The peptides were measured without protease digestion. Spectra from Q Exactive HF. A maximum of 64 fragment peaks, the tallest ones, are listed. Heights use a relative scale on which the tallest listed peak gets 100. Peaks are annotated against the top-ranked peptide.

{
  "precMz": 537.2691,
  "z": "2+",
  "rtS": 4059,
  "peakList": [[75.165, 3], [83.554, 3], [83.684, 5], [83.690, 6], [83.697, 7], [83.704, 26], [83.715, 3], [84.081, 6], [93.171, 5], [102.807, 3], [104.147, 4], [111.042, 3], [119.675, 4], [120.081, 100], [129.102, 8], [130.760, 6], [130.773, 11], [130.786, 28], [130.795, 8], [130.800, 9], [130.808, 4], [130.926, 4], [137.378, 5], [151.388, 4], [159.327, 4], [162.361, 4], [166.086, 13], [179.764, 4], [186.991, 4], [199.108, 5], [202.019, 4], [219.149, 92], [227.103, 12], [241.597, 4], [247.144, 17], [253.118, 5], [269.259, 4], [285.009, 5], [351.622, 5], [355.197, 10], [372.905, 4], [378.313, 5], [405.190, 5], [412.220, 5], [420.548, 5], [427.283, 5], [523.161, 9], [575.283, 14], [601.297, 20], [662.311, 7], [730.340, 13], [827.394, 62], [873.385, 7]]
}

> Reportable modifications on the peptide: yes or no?
No, none.

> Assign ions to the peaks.
- y1 +F, 166.086
- y2 +S, 253.118
- y5 +KGY, 601.297
- y6 +E, 730.340
- y7 +P, 827.394
- b2 +VF, 247.144
- y7-H2O++, 405.190
- a2, 219.149
- internal PE-CO, 199.108
- internal PE, 227.103
- internal PEK, 355.197
- internal PEKG, 412.220
- internal PEKGY, 575.283
- internal PEKGYS, 662.311
- imm. K-NH3, 84.081
- imm. F, 120.081

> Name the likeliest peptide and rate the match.
VFPEKGYSF
Est. probability: 0.99
Also possible: none in contention

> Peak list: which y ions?
y1, y2, y5, y6 and y7.